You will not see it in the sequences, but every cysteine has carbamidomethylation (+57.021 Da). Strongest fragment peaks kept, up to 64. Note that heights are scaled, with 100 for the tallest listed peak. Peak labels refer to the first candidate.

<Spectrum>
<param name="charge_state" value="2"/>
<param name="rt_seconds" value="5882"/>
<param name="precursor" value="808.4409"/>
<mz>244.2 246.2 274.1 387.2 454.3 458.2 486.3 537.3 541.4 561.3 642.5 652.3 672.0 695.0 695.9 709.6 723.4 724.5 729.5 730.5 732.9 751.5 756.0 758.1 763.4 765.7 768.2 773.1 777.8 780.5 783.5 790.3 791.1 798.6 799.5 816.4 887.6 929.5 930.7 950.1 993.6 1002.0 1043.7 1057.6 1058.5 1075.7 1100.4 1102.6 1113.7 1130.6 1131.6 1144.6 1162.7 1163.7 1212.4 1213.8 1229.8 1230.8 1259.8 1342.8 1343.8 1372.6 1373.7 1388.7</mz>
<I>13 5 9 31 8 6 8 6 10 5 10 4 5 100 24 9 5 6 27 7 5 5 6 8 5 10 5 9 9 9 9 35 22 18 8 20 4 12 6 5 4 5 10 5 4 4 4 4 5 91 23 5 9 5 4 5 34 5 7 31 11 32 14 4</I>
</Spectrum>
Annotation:
244.2 → y2
454.3 → y4
541.4 → y5
642.5 → y6
729.5 → y7
816.4 → y8
929.5 → y9
1043.7 → y10
1130.6 → y11
1229.8 → y12
1342.8 → y13
672.0 → y13(2+)
274.1 → b2
387.2 → b3
486.3 → b4
887.6 → b8
1075.7 → b10
1162.7 → b11
1259.8 → b12
1372.6 → b13
1113.7 → y11-NH3
783.5 → b7-NH3
1057.6 → b10-H2O
1144.6 → b11-H2O
246.2 → a2
730.5 → y7 M+1
930.7 → y9 M+1
1131.6 → y11 M+1
1163.7 → b11 M+1
1230.8 → y12 M+1
1343.8 → y13 M+1
1373.7 → b13 M+1
Peptide candidates:
1. CILVSNLSSTSPIPK	99%
Modified residues: only the fixed ones | Monoisotopic mass: 1614.8651 Da | Precursor error: +1.3 ppm | Cleavages seen: 12 of 14 | Neutral mass: 1614.867 Da

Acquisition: Biological source: Canis lupus familiaris. Conditions of this sample: strain: MDCK; material: extracellular vesicles from conditioned medium; medium: MEM with 5% exosome-depleted FBS; extract: ultracentrifugation pellet, tryptic digest. Enzyme used for proteolysis: trypsin. The mass spectrometer used for acquisition was LTQ Orbitrap Elite. Fragments were measured at unit resolution, so match them within 0.5 m/z.